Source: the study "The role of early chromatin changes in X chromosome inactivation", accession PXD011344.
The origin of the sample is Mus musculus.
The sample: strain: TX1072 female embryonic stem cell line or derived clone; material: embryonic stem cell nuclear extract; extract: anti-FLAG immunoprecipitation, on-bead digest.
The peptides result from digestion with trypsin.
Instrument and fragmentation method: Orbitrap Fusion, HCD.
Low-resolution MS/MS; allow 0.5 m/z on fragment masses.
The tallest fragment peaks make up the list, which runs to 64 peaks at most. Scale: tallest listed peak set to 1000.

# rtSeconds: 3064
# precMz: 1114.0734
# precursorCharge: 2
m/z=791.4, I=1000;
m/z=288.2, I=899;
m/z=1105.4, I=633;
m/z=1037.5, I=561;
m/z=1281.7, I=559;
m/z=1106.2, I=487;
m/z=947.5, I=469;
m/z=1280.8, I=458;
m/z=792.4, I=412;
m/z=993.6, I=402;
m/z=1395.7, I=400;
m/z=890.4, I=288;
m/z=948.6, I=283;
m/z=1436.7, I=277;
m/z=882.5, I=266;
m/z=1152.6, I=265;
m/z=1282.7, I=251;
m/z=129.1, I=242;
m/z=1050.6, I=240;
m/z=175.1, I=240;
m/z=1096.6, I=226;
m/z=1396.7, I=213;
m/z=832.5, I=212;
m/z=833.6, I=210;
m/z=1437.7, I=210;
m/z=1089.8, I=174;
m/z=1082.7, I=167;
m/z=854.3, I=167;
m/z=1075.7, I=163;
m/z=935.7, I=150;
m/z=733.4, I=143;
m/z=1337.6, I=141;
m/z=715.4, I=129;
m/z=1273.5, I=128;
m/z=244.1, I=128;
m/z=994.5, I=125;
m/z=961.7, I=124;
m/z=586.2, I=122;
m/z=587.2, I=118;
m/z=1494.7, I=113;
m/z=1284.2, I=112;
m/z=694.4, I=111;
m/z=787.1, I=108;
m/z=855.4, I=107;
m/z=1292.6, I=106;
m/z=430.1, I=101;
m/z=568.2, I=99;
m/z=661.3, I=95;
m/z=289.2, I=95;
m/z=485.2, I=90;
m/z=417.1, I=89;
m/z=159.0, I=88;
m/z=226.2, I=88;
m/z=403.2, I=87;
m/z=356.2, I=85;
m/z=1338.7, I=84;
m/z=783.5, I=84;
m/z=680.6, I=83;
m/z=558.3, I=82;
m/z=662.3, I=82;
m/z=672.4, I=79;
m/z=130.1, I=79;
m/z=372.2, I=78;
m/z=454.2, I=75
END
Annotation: {"175.1": "y1", "288.2": "y2", "356.2": "b3", "403.2": "y3", "485.2": "b4", "558.3": "a5", "586.2": "b5", "694.4": "y5", "715.4": "b6-H2O", "733.4": "b6", "791.4": "y6", "792.4": "y6 13C", "832.5": "b7", "890.4": "y7", "947.5": "b8", "948.6": "b8 13C", "993.6": "y16^2+", "1037.5": "y8", "1075.7": "b9", "1105.4": "p-H2O^2+", "1152.6": "y9", "1280.8": "y10", "1337.6": "b11", "1338.7": "b11 13C", "1395.7": "y11", "1396.7": "y11 13C", "1436.7": "b12", "1437.7": "b12 13C", "1494.7": "y12"}
Rank 1: KINETFVDKDFVPYQDIR (0.99)
Monoisotopic mass: 2226.1321 Da | Precursor error: +0.1 ppm | Observed mass: 2226.132 Da